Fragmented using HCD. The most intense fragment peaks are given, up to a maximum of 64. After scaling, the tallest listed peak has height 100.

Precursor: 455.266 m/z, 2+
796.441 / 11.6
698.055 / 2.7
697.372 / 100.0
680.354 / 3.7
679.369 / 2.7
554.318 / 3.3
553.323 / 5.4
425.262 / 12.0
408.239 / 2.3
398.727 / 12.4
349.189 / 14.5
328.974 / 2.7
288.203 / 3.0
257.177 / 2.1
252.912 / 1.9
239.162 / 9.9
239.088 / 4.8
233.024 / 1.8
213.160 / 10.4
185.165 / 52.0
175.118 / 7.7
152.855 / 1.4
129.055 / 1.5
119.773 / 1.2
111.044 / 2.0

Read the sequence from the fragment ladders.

Precursor: m/z 455.266; charge: 2+; neutral mass: 908.517 Da.

Start at 19.018 (water plus a proton) and follow the y series from the C-terminus:
y1 175.118: +156.100 = R
y2 288.203: +113.085 = L/I
y3 425.262: +137.059 = H
y4 553.323: +128.061 = Q
y6 697.372: +144.049 = tentatively G + S, order unknown
y7 796.441: +99.069 = V
From the final y ion to the full peptide (MH+): 113.08 = L/I

So far the sequence reads LV[144.049]QHLR, with masses in place of the unread parts. L stands for leucine or isoleucine, which have the same mass.

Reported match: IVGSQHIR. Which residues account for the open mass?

144.049 = GS (calculated 144.053)
Its calculated mass is 908.519 Da, and the precursor gives 908.517.

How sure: 99%
Ions assigned: 175.118 [y1], 288.203 [y2], 425.262 [y3], 553.323 [y4], 697.372 [y6], 349.189 [y6++], 796.441 [y7], 398.727 [y7++], 213.160 [b2], 408.239 [y3-NH3], 679.369 [y6-H2O], 185.165 [a2]